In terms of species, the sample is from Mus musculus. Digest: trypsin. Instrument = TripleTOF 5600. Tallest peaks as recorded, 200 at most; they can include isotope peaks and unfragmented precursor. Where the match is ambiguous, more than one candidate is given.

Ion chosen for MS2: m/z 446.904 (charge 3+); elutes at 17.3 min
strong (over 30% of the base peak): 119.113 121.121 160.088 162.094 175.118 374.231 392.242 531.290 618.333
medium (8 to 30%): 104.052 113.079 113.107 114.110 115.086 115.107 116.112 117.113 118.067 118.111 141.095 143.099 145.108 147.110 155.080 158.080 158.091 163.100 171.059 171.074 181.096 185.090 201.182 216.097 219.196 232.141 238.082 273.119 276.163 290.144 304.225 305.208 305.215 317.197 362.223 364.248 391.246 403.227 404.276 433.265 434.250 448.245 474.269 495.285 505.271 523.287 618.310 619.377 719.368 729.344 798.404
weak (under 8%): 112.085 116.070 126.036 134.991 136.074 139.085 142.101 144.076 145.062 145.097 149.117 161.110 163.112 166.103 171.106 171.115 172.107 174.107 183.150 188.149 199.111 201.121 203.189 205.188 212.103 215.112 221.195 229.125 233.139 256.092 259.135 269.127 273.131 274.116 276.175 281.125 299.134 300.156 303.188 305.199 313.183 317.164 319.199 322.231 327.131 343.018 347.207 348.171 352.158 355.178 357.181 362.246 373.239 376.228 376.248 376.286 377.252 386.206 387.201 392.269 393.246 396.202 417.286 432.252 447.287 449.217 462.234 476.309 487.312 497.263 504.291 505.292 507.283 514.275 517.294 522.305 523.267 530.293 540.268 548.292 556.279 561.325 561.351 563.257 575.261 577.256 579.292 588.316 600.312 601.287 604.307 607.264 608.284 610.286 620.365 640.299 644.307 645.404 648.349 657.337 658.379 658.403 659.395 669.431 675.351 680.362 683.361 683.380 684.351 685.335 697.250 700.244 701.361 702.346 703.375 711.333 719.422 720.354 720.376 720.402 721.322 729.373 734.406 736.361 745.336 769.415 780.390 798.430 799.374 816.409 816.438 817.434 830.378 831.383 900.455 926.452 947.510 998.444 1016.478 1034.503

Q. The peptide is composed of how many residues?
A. Residues: 10.

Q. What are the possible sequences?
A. [+304.2054]-SMPTSGALDR [99%]

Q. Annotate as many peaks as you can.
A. 104.052 -> imm(M); 112.085 -> imm(R-NH3); 113.107 -> reporter ion; 114.110 -> reporter ion; 115.107 -> reporter ion; 116.112 -> reporter ion; 117.113 -> reporter ion; 118.111 -> reporter ion; 119.113 -> reporter ion; 121.121 -> reporter ion; 158.091 -> y1-NH3+; 175.118 -> y1+; 216.097 -> int(SGA); 229.125 -> y4-NH3++; 273.119 -> y2-NH3+; 290.144 -> y2+; 300.156 -> int(ALD); 364.248 -> a1+; 386.206 -> y3-NH3+; 392.242 -> b1+; 393.246 -> b1+ isotope; 403.227 -> y3+; 474.269 -> y4+; 495.285 -> a2+; 505.271 -> b2-H2O+; 523.287 -> b2+; 531.290 -> y5+; 600.312 -> y6-H2O+; 601.287 -> y6-NH3+; 618.310 -> y6+; 701.361 -> y7-H2O+; 702.346 -> y7-NH3+; 703.375 -> b4-H2O+; 719.368 -> y7+; 720.376 -> y7+ isotope; 798.404 -> y8-H2O+; 816.409 -> y8+

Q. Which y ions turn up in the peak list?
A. y1, y2, y3, y4, y5, y6, y7 and y8.